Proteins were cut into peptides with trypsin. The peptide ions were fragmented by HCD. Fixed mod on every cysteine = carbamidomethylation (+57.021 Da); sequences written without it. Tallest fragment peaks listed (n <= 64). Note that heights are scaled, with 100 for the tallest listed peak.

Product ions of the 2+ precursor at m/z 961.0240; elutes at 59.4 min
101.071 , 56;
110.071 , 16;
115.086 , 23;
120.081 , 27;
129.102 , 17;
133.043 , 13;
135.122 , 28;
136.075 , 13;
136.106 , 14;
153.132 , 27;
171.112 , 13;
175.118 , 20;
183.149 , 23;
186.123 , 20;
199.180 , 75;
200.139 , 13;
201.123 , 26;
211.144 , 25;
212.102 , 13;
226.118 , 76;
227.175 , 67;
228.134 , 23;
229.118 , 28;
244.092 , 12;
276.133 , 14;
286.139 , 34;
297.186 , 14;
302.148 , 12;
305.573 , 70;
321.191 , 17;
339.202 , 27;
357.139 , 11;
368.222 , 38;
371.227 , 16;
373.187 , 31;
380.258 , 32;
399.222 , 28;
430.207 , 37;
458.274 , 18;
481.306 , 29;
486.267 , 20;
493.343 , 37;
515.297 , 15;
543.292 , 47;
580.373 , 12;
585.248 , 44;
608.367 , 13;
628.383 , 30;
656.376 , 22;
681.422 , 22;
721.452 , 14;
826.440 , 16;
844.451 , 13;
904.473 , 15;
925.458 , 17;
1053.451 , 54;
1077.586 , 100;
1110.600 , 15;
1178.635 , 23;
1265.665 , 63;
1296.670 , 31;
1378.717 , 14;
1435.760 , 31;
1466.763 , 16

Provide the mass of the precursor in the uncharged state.
M = (m/z − 1.00728) × 2 = 1920.033 Da.

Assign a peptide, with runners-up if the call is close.
LPQFGISTPGSDLDINIK[Label:13C(6)], 0.99

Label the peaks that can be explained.
153.132 = y1 | 380.258 = y3 | 493.343 = y4 | 608.367 = y5 | 721.452 = y6 | 1077.586 = y10 | 1178.635 = y11 | 1265.665 = y12 | 1435.760 = y14 | 904.473 = y17(2+) | 211.144 = b2 | 339.202 = b3 | 486.267 = b4 | 543.292 = b5 | 656.376 = b6 | 844.451 = b8 | 135.122 = y1-18 | 136.106 = y1-17 | 321.191 = b3-18 | 826.440 = b8-18 | 183.149 = a2 | 458.274 = a4 | 515.297 = a5 | 628.383 = a6 | 286.139 = int. STP | 357.139 = int. PGSD | 373.187 = int. PQF | 399.222 = int. ISTP | 430.207 = int. PQFG | 585.248 = int. PGSDLD | 101.071 = Imm-Q | 120.081 = Imm-F

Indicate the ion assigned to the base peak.
It is y10 at m/z 1077.586: the last 10 residues (PGSDLDINIK), charge 1+.